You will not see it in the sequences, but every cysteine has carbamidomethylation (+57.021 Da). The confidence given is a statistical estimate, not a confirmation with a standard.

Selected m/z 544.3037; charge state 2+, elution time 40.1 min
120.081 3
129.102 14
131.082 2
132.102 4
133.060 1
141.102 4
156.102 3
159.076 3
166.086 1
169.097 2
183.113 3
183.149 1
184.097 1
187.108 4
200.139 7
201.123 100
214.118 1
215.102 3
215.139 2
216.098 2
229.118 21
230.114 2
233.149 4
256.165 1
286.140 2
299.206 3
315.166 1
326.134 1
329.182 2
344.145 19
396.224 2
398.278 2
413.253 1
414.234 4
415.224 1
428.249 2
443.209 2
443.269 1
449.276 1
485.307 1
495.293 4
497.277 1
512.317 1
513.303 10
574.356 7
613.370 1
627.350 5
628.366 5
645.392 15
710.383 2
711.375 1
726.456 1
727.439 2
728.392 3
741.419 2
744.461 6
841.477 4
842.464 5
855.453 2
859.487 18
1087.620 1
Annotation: 132.102 y1+, 187.108 DV-CO internal, 200.139 AK internal, 201.123 a2+, 214.118 VN internal, 215.102 DV internal, 215.139 y2-H2O+, 216.098 NT internal, 229.118 b2+, 233.149 y2+, 286.140 DVA internal, 299.206 VAK internal, 315.166 VNT internal, 326.134 b3-H2O+, 329.182 y3-H2O+, 344.145 b3+, 398.278 VAKV internal, 413.253 AKVN internal, 414.234 DVAK internal, 428.249 y4-H2O+, 443.209 b4+, 574.356 y5+, 628.366 y6-NH3+, 645.392 y6+, 726.456 y7-H2O+, 727.439 y7-NH3+, 741.419 b7+, 744.461 y7+, 841.477 y8-H2O+, 842.464 y8-NH3+, 855.453 b8+, 859.487 y8+
Proposed peptide: DIDVAKVNTL, 0.99
Chemical formula: C47H82N12O17
Monoisotopic mass: 1086.5921 Da
Error: +0.7 ppm
Cleavages seen: 7 of 9
Protein: Large ribosomal subunit protein uL23 (RPL23A, P62750)
Protein positions: 118-127
Protein's organism: Homo sapiens
Residues whose order the peaks leave open: D1-I2, K6-V7

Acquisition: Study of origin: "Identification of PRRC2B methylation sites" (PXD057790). Biological source: Homo sapiens. Experimental condition: strain: HEK 293T; extract: chymotrypsin digest. Cleavage enzyme: chymotrypsin. Note that the data were acquired on Q Exactive with HCD fragmentation.